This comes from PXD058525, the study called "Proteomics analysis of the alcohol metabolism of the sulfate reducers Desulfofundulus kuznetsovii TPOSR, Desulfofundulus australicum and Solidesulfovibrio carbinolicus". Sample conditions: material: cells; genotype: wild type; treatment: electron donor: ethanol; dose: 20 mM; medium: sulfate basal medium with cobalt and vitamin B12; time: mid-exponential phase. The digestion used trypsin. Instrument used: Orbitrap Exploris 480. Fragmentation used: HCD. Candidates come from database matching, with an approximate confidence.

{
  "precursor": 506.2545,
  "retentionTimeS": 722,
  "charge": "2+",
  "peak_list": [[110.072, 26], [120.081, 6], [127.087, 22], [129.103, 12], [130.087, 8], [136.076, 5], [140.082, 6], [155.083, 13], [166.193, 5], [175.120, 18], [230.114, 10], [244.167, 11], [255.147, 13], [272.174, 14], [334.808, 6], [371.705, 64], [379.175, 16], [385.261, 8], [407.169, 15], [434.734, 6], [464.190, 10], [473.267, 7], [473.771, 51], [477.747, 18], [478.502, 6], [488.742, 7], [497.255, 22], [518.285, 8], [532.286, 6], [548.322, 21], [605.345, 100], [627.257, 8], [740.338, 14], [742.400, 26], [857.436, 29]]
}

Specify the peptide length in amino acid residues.
The peptide has 9 residues.

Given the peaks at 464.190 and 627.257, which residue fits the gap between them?
A gap of 163.067 fits tyrosine (Y), residue mass 163.063.

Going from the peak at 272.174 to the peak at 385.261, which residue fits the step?
The gap amounts to 113.087; the matching residue is leucine or isoleucine (L/I) at residue mass 113.084.

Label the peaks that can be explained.
175.120  y1+ +R
272.174  y2+ +P
385.261  y3+ +L
548.322  y4+ +Y
605.345  y5+ +G
742.400  y6+ +H
371.705  y6++
857.436  y7+ +D
477.747  y8++ +P
155.083  b2+ +GP
407.169  b4+ +DH
464.190  b5+ +G
627.257  b6+ +Y
740.338  b7+ +L
255.147  y2-NH3+
127.087  a2+
379.175  a4+
497.255  p-H2O++
110.072  imm. H
136.076  imm. Y

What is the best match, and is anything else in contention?
GPDHGYLPR (confidence 99%)